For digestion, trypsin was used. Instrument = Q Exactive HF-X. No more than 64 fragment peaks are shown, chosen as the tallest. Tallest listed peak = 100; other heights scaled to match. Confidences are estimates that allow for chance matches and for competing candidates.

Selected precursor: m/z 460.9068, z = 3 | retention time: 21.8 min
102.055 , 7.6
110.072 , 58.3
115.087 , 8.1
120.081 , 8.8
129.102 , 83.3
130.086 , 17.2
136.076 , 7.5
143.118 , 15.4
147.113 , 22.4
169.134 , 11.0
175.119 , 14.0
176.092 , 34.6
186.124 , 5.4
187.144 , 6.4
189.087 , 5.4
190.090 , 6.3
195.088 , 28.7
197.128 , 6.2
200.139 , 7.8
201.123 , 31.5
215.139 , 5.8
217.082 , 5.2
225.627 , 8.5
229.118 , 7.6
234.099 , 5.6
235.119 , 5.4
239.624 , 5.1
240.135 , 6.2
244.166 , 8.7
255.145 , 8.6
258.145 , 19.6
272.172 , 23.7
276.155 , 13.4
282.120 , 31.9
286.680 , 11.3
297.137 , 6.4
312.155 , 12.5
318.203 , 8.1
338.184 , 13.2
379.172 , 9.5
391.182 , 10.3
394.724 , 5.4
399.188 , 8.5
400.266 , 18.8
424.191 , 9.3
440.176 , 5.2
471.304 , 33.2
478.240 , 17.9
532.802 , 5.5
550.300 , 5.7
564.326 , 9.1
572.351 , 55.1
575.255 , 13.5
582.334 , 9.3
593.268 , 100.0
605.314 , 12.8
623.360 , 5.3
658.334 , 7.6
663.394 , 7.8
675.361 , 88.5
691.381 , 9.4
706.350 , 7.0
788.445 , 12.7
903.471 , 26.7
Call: ASRYDLGWERK
ID confidence: 90%
Mods: none
Formula: C61H93N19O18
Monoisotopic mass: 1379.6946 Da
Matched intensity: 41%
Order not fixed by the main ion series: A1-Y4, G7-R10
Ion assignments:
mz,ion
102.06,imm E
129.10,y1-H2O
130.09,y1-NH3
136.08,imm Y
147.11,y1
239.62,b4^2
297.14,b5^2
338.18,y5^2
394.72,y6^2
478.24,b4
575.26,b5-H2O
593.27,b5
658.33,y5-NH3
675.36,y5
706.35,b6
788.45,y6
903.47,y7